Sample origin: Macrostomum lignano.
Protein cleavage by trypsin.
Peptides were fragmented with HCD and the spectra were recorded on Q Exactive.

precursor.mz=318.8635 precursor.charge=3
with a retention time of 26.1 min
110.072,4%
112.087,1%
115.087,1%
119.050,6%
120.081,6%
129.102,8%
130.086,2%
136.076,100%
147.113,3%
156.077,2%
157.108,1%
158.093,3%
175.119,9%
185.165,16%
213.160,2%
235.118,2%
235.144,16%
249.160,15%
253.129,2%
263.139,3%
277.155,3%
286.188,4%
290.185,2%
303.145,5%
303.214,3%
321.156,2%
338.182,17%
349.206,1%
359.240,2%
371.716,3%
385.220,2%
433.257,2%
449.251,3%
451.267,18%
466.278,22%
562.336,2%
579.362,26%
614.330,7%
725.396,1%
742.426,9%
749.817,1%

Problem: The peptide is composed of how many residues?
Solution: The peptide has 7 residues.

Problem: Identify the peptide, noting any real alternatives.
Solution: LVYLYRK
Match confidence: almost certain, 99%

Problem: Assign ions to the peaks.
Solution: 136.076: immonium Y; 579.362: y4; 466.278: y3; 185.165: a2; 235.144: int. VY-CO; 249.160: int. YL-CO; 742.426: y5; 129.102: y1-H2O; 286.188: y2-NH3; 147.113: y1; 449.251: y3-NH3; 277.155: int. YL; 303.214: y2; 371.716: y5²⁺; 263.139: int. VY; 433.257: int. LYR; 130.086: y1-NH3; 213.160: b2; 562.336: y4-NH3; 290.185: y4²⁺; 112.087: immonium R-NH3; 725.396: y5-NH3

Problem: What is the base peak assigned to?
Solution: The ion observed at m/z 136.076 is immonium Y. It represents the immonium ion of tyrosine.